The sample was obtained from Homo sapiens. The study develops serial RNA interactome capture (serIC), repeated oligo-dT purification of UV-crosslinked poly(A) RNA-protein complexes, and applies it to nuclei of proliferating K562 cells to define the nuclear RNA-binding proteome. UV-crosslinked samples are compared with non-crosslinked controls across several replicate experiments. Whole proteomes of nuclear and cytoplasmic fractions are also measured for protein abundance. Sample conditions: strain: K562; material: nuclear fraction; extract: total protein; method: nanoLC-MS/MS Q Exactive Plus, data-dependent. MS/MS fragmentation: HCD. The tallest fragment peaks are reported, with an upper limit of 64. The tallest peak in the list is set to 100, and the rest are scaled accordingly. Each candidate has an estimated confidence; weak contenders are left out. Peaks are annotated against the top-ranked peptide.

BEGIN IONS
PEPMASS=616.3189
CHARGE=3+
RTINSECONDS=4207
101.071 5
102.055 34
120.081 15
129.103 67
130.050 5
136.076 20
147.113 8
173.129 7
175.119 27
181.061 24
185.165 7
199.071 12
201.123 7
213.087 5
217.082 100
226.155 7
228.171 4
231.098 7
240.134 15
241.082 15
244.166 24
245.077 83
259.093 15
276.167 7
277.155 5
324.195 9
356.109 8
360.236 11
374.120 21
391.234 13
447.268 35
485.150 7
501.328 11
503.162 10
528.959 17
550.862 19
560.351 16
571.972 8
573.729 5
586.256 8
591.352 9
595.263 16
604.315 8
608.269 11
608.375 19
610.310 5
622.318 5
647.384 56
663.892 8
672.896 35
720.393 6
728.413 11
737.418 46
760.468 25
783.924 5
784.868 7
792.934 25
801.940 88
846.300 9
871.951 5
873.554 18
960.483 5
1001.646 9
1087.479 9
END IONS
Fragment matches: y1 +R (175.119); y3 +GK (360.236); y4 +S (447.268); y5 +I (560.351); y6 +S (647.384); y6²⁺ (324.195); y7 +L (760.468); y8 +L (873.554); y9 +K (1001.646); y9²⁺ (501.328); y10²⁺ +V (550.862); y11²⁺ +D (608.375); y12²⁺ +E (672.896); y13²⁺ +E (737.418); y14²⁺ +E (801.940); b2 +DE (245.077); b3 +E (374.120); b4 +E (503.162); b7 +EDV (846.300); b9 +KL (1087.479); y12-H2O²⁺ (663.892); y13-H2O²⁺ (728.413); y14-H2O²⁺ (792.934); b3-H2O (356.109); b4-H2O (485.150); a2 (217.082); parent-H2O³⁺ (610.310); int(LS-CO) (173.129); int(LS) (201.123); int(VK) (228.171); int(EE-CO) (231.098); int(EE-H2O) (241.082); int(EE) (259.093); immonium E (102.055)
Best candidate: DEEEEDVKLLSISGKR
Assignment confidence: 99%
Also possible: none found
Formula: C77H131N21O31; Theoretical neutral mass: 1845.9320 Da; Error: +1.6 ppm; Cleavages seen: 13 of 15; Protein match: Nucleophosmin (NPM1, P06748); Protein's organism: Homo sapiens; Observed mass: 1845.935 Da; Order not fixed by the main ion series: D1-E2, G14-K15